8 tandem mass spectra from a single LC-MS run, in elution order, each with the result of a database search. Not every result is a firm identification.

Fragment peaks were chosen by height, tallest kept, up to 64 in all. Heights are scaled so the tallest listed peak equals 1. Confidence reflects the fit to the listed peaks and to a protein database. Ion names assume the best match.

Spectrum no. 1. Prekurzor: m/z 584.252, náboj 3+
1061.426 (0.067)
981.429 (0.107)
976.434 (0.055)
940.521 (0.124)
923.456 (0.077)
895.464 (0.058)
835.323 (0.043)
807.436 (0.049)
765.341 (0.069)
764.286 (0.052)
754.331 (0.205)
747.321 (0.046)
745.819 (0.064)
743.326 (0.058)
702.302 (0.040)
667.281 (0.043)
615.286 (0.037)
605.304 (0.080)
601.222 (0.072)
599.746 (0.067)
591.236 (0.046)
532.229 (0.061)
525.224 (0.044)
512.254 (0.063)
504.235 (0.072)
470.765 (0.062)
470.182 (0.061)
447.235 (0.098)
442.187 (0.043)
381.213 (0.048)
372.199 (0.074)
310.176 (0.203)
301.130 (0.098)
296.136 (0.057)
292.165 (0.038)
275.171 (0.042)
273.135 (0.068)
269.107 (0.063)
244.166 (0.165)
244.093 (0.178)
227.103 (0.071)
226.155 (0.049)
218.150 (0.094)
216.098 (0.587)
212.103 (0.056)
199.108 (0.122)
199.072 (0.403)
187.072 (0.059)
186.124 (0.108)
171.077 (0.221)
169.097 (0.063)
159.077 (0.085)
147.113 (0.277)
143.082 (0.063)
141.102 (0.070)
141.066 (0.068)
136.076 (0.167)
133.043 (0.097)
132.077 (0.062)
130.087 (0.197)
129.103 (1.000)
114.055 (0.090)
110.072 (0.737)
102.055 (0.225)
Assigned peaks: 147.113 -> y_1, 310.176 -> y_2, 447.235 -> y_3, 605.304 -> y_5, 765.341 -> y_6, 976.434 -> y_8, 754.331 -> y_12++, 244.093 -> b_2, 615.286 -> b_5, 129.103 -> y_1-H2O, 130.087 -> y_1-NH3, 292.165 -> y_2-H2O, 747.321 -> y_6-H2O, 702.302 -> y_11-NH3++, 745.819 -> y_12-NH3++, 216.098 -> a_2, 296.136 -> int GTH, 372.199 -> int SQR, 532.229 -> int SQRC(cam), 102.055 -> immonium E, 110.072 -> immonium H, 133.043 -> immonium C(cam), 136.076 -> immonium Y
First choice: (cam)-GESQRC(cam)PNC(cam)GTHYK
Confidence: 70%

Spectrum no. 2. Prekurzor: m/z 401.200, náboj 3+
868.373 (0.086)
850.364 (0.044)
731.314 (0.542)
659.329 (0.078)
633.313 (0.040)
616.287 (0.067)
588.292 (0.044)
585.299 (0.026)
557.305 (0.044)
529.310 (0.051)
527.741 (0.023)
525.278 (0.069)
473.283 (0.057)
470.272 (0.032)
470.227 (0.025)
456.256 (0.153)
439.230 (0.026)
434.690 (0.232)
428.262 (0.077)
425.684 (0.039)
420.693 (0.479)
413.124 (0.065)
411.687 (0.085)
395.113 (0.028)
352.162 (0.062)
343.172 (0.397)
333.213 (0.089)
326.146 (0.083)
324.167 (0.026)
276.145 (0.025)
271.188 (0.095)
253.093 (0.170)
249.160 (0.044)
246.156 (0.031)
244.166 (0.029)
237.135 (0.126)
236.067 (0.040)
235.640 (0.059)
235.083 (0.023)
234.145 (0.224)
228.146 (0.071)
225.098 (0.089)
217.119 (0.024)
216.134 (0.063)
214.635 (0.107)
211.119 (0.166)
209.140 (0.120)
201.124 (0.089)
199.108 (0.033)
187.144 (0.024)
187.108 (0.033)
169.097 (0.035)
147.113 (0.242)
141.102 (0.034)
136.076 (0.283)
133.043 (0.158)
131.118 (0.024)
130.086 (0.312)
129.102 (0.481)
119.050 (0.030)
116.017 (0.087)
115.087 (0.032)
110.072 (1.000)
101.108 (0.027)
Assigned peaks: 147.113 -> y_1, 234.145 -> y_2, 333.213 -> y_3, 470.272 -> y_4, 235.640 -> y_4++, 585.299 -> y_5, 228.146 -> b_2, 343.172 -> b_3, 456.256 -> b_4, 616.287 -> b_5, 731.314 -> b_6, 868.373 -> b_7, 434.690 -> b_7++, 527.741 -> b_9++, 129.102 -> y_1-H2O, 130.086 -> y_1-NH3, 216.134 -> y_2-H2O, 217.119 -> y_2-NH3, 211.119 -> b_2-NH3, 326.146 -> b_3-NH3, 439.230 -> b_4-NH3, 850.364 -> b_7-H2O, 425.684 -> b_7-H2O++, 428.262 -> a_4, 588.292 -> a_5, 169.097 -> int VS-H2O, 187.108 -> int VS, 209.140 -> int HV-CO, 225.098 -> int DH-CO, 237.135 -> int HV, 253.093 -> int DH, 324.167 -> int HVS, 352.162 -> int DHV, 413.124 -> int C(cam)DH, 101.108 -> immonium K, 110.072 -> immonium H, 133.043 -> immonium C(cam)
First choice: ARDLC(cam)DHVSK selected as M+1
Confidence: 99%
Stretches of unproven order: A1-R2

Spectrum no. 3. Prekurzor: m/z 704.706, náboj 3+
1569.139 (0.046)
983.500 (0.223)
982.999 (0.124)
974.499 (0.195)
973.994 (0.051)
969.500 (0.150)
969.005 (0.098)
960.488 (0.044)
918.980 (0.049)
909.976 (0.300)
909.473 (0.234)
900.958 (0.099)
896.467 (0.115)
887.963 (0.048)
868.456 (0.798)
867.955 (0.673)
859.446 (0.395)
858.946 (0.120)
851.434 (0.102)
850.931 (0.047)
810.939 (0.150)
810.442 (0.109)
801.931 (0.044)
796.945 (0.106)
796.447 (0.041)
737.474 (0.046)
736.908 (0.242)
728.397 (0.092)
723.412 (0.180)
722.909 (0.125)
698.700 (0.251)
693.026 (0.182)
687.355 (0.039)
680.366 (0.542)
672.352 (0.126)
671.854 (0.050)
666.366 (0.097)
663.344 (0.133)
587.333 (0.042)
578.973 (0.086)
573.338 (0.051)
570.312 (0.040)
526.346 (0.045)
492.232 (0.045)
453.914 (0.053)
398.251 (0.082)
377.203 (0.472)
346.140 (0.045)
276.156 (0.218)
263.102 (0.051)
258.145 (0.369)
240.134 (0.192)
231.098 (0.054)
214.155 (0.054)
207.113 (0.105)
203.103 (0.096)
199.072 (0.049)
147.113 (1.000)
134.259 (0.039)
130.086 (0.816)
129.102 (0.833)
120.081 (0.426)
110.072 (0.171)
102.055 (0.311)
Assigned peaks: 147.113 -> y_1, 276.156 -> y_2, 377.203 -> y_3, 492.232 -> y_4, 398.251 -> b_3, 526.346 -> b_4, 587.333 -> b_9++, 680.366 -> b_11++, 736.908 -> b_12++, 810.442 -> b_13++, 867.955 -> b_14++, 982.999 -> b_16++, 129.102 -> y_1-H2O, 130.086 -> y_1-NH3, 258.145 -> y_2-H2O, 671.854 -> b_11-NH3++, 728.397 -> b_12-NH3++, 801.931 -> b_13-NH3++, 858.946 -> b_14-H2O++, 859.446 -> b_14-NH3++, 909.473 -> b_15-H2O++, 973.994 -> b_16-H2O++, 214.155 -> a_2, 698.700 -> prec-NH3+++, 203.103 -> int TE-CO, 231.098 -> int TE, 263.102 -> int FD, 102.055 -> immonium E, 110.072 -> immonium H, 120.081 -> immonium F, 672.352 -> b_11-NH3++ isotope, 810.939 -> b_13++ isotope, 868.456 -> b_14++ isotope, 909.976 -> b_15-H2O++ isotope, 974.499 -> b_16-H2O++ isotope, 983.500 -> b_16++ isotope
First choice: QLRKPRHQEGEIFDTEK selected as M+1
Confidence: 99%
Stretches of unproven order: Q1-R3, P5-E9, G10-E11

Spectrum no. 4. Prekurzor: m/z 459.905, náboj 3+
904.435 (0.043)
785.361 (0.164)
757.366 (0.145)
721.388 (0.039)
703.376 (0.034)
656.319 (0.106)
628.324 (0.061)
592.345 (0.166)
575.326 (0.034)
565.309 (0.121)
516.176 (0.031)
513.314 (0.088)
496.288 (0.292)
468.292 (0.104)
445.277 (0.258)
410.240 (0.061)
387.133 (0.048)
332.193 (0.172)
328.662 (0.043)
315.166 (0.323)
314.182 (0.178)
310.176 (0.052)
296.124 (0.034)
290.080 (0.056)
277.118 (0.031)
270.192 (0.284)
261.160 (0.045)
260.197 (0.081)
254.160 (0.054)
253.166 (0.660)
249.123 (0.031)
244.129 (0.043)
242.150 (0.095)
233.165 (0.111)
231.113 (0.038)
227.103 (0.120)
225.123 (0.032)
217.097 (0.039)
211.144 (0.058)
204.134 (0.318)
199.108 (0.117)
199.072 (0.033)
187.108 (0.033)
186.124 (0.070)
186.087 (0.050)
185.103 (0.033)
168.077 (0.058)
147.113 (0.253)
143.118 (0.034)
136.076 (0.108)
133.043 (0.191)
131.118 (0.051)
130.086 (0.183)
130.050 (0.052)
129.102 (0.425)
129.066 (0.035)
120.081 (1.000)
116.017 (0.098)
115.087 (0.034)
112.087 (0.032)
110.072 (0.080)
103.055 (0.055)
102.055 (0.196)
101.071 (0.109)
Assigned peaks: 147.113 -> y_1, 204.134 -> y_2, 332.193 -> y_3, 445.277 -> y_4, 592.345 -> y_5, 721.388 -> y_6, 270.192 -> b_2, 496.288 -> b_4, 656.319 -> b_5, 328.662 -> b_5++, 785.361 -> b_6, 129.102 -> y_1-H2O, 130.086 -> y_1-NH3, 186.124 -> y_2-H2O, 187.108 -> y_2-NH3, 314.182 -> y_3-H2O, 315.166 -> y_3-NH3, 703.376 -> y_6-H2O, 253.166 -> b_2-NH3, 468.292 -> a_4, 628.324 -> a_5, 757.366 -> a_6, 186.087 -> int QG, 199.108 -> int PE-CO, 227.103 -> int PE, 233.165 -> int FL-CO, 242.150 -> int LQ, 249.123 -> int EF-CO, 254.160 -> int RP, 261.160 -> int FL, 277.118 -> int EF, 290.080 -> int EC(cam), 387.133 -> int PEC(cam), 516.176 -> int PEC(cam)E, 101.071 -> immonium Q, 102.055 -> immonium E, 112.087 -> immonium R-NH3, 120.081 -> immonium F, 133.043 -> immonium C(cam)
First choice: LRPEC(cam)EFLQGK selected as M+1
Confidence: 99%
Stretches of unproven order: L1-R2, P3-E4

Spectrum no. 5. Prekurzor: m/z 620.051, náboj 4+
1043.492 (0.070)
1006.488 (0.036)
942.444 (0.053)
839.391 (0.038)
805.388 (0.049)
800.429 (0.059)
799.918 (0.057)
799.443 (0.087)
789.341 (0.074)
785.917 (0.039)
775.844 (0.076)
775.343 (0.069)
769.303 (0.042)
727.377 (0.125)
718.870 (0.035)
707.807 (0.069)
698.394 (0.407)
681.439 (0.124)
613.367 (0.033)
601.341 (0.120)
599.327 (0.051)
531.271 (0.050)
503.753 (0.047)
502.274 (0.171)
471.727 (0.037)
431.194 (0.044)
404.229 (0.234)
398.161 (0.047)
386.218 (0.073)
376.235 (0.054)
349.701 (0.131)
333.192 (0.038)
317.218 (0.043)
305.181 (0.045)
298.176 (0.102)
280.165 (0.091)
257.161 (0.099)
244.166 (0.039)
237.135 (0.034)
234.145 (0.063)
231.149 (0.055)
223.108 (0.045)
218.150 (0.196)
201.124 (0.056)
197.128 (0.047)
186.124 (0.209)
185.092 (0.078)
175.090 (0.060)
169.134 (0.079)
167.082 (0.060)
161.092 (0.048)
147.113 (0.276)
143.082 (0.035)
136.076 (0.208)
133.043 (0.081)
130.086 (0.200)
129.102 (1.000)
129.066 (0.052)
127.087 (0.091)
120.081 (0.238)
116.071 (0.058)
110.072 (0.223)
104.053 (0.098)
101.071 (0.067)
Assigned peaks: 502.274 -> y_4, 601.341 -> y_5, 698.394 -> y_6, 349.701 -> y_6++, 799.443 -> y_7, 129.066 -> b_2, 769.303 -> b_8, 707.807 -> b_13++, 789.341 -> b_14++, 101.071 -> a_2, 280.165 -> int VTP-H2O, 298.176 -> int VTP, 531.271 -> int PRNY, 104.053 -> immonium M, 110.072 -> immonium H, 120.081 -> immonium F, 133.043 -> immonium C(cam), 136.076 -> immonium Y
First choice: GAC(cam)HGQTGMFPRNYVTPVNRNV selected as M+2
Confidence: 90%
Stretches of unproven order: G1-A2, C3-G8, M9-N13, N19-V22

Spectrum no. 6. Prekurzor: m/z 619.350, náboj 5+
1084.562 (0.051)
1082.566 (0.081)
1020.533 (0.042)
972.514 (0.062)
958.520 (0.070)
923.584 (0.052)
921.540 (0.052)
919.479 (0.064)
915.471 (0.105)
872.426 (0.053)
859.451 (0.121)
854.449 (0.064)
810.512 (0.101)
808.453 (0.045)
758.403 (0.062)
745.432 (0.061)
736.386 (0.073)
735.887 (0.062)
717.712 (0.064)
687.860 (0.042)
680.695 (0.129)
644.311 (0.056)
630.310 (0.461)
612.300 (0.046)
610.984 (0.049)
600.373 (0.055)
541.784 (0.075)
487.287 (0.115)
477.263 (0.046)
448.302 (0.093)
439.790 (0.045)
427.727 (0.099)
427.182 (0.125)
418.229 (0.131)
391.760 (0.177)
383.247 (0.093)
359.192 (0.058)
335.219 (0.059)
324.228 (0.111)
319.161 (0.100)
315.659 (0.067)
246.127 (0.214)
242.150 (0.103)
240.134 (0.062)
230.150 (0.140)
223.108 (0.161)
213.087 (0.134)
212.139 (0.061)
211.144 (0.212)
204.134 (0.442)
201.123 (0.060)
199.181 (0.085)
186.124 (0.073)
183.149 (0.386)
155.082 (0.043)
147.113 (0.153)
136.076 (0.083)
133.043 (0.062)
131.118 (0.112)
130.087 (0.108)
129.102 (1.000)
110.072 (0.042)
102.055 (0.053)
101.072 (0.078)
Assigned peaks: 147.113 -> y_1, 204.134 -> y_2, 319.161 -> y_3, 418.229 -> y_4, 630.310 -> y_6, 315.659 -> y_6++, 758.403 -> y_7, 859.451 -> y_8, 958.520 -> y_9, 915.471 -> y_17++, 1020.533 -> y_19++, 680.695 -> y_19+++, 1084.562 -> y_20++, 230.150 -> b_2, 359.192 -> b_3, 487.287 -> b_4, 810.512 -> b_7, 923.584 -> b_8, 129.102 -> y_1-H2O, 130.087 -> y_1-NH3, 186.124 -> y_2-H2O, 612.300 -> y_6-H2O, 212.139 -> b_2-H2O, 324.228 -> int PLI, 427.182 -> int PDVD, 101.072 -> immonium Q, 102.055 -> immonium E
First choice: KTEKPLILQPLGSRTQNVEVTKPDVDGK selected as M+2
Confidence: 99%
Stretches of unproven order: K1-T2, P5-I7, P10-L11, G12-E19, P23-D24

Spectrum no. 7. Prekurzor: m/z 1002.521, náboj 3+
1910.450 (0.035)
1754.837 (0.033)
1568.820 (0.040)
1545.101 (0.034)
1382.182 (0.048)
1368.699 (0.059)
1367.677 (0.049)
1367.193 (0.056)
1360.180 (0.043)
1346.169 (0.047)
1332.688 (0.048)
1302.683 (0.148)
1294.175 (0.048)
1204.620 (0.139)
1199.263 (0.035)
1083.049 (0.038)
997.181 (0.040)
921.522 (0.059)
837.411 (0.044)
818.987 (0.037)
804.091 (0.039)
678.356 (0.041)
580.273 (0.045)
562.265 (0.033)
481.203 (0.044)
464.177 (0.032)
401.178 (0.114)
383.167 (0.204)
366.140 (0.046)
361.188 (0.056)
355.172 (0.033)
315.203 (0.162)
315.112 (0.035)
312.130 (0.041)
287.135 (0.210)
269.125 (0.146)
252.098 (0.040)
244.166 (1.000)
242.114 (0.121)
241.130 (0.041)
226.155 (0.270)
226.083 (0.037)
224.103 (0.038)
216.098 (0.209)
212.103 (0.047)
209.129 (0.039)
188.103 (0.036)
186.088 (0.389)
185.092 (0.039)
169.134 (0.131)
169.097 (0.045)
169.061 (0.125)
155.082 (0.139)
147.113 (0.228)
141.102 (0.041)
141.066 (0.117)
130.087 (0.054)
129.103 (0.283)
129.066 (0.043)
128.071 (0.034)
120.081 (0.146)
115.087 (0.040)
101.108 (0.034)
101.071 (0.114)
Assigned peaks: 147.113 -> y_1, 244.166 -> y_2, 315.203 -> y_3, 921.522 -> y_9, 1204.620 -> y_22++, 1302.683 -> y_24++, 186.088 -> b_2, 287.135 -> b_3, 401.178 -> b_4, 129.103 -> y_1-H2O, 130.087 -> y_1-NH3, 226.155 -> y_2-H2O, 1294.175 -> y_24-NH3++, 169.061 -> b_2-NH3, 269.125 -> b_3-H2O, 383.167 -> b_4-H2O, 481.203 -> b_5-NH3, 580.273 -> b_6-NH3, 141.102 -> int AP-CO, 155.082 -> int PG, 169.097 -> int AP, 188.103 -> int NT-CO, 212.103 -> int NP, 216.098 -> int NT, 315.112 -> int PC(cam)G, 101.071 -> immonium Q, 101.108 -> immonium K, 120.081 -> immonium F
First choice: ANTNPVPC(cam)GLTARETFPRTPPGINQAPK selected as M+1
Confidence: 90%
Stretches of unproven order: A1-N2, P5-V6, P7-T19, P20-Q25

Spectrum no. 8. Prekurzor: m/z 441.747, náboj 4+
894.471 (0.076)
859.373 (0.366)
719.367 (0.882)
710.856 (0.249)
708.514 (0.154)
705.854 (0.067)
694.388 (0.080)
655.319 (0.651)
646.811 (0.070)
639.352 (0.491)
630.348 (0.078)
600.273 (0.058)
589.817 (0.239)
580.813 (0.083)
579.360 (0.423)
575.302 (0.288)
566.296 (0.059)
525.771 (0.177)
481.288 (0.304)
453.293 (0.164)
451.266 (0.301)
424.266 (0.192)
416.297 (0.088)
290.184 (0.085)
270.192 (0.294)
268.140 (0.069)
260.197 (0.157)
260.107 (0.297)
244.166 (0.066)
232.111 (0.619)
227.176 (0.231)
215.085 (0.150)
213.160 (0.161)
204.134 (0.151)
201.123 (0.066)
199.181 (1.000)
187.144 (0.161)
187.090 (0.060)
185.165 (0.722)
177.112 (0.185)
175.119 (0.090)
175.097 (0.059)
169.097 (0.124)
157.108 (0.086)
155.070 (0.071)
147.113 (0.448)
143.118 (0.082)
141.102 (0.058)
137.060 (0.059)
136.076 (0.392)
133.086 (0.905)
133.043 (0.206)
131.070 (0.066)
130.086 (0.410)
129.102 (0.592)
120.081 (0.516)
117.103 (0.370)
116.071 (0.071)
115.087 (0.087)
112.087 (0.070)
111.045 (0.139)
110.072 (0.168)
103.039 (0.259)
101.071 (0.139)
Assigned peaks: 147.113 -> y_1, 416.297 -> y_3, 579.360 -> y_4, 290.184 -> y_4++, 694.388 -> y_5, 894.471 -> y_7, 589.817 -> y_9++, 639.352 -> y_10++, 719.367 -> y_11++, 227.176 -> b_2, 129.102 -> y_1-H2O, 130.086 -> y_1-NH3, 580.813 -> y_9-H2O++, 630.348 -> y_10-H2O++, 710.856 -> y_11-NH3++, 199.181 -> a_2, 101.071 -> immonium Q, 112.087 -> immonium R-NH3, 133.043 -> immonium C(cam), 136.076 -> immonium Y
First choice: ILVC(cam)VQRAEDYLRK selected as M+1
Confidence: 99%
Stretches of unproven order: Q6-R7, A8-E9, L12-R13

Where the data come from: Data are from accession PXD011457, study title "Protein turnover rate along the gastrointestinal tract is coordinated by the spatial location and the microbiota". The sample material stems from Mus musculus. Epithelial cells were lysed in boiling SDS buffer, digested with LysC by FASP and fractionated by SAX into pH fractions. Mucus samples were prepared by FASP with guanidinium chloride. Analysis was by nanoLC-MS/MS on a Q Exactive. Experimental condition: fraction: SAX fraction pH 11. Precursor fragmentation: HCD.